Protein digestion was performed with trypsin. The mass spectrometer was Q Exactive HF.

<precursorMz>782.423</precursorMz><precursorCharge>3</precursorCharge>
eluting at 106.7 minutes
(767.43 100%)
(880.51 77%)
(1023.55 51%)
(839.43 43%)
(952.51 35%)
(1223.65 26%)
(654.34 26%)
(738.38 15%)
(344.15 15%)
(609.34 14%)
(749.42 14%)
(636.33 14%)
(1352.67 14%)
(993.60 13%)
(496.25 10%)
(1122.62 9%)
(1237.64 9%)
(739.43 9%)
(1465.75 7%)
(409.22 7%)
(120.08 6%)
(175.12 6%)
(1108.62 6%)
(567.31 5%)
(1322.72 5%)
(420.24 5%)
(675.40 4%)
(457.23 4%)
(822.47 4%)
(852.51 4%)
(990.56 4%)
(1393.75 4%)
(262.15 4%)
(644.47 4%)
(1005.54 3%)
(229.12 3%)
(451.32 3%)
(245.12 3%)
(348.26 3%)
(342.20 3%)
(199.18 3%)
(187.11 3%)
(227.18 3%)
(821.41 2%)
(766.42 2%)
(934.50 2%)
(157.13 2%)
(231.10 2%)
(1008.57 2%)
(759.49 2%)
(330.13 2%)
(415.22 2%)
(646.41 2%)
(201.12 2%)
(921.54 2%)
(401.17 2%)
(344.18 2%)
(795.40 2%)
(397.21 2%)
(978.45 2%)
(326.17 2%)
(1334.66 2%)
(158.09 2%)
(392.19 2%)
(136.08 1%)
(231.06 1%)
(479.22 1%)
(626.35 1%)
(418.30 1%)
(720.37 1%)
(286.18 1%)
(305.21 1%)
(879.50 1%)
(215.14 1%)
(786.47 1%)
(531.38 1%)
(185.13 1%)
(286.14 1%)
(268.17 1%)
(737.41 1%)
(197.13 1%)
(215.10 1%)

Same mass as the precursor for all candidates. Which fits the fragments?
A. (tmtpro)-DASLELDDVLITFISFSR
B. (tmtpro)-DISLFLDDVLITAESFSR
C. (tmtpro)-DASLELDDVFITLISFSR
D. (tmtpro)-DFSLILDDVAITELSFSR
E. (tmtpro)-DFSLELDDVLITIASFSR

D, peptide (tmtpro)-DFSLILDDVAITELSFSR. Series b and y, matched ions: 6 for A, 15 for B, 6 for C, 23 for D and 8 for E.

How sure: firm
Fragment annotation:
767.43,b4
880.51,b5
1023.55,y9
839.43,y7
952.51,y8
1223.65,b8
654.34,b3
738.38,y6
344.15,internal LDD
609.34,y5
749.42,b4-H2O
636.33,b3-H2O
1352.67,y12
993.60,b6
496.25,y4
1122.62,y10
1237.64,y11
739.43,a4
1465.75,y13
409.22,y3
120.08,imm F
175.12,y1
1108.62,b7
567.31,b2
1322.72,b9
420.24,b1
457.23,internal ILDD
852.51,a5
1393.75,b10
262.15,y2
1005.54,y9-H2O
229.12,internal LD
245.12,y2-NH3
342.20,internal ILD
199.18,internal LI-CO
187.11,internal DV-CO
227.18,internal LI
821.41,y7-H2O
934.50,y8-H2O
157.13,internal AI-CO
231.10,internal TE
330.13,internal DDV
415.22,internal AITE
201.12,internal SL
401.17,internal DDVA
344.18,internal ITE
326.17,internal ITE-H2O
1334.66,y12-H2O
158.09,y1-NH3
392.19,y3-NH3
231.06,internal DD
479.22,y4-NH3
626.35,a3
720.37,y6-H2O
286.18,internal AIT
305.21,intact tag
215.14,internal IT
185.13,internal AI
286.14,internal DVA
268.17,internal AIT-H2O
197.13,internal IT-H2O
215.10,internal DV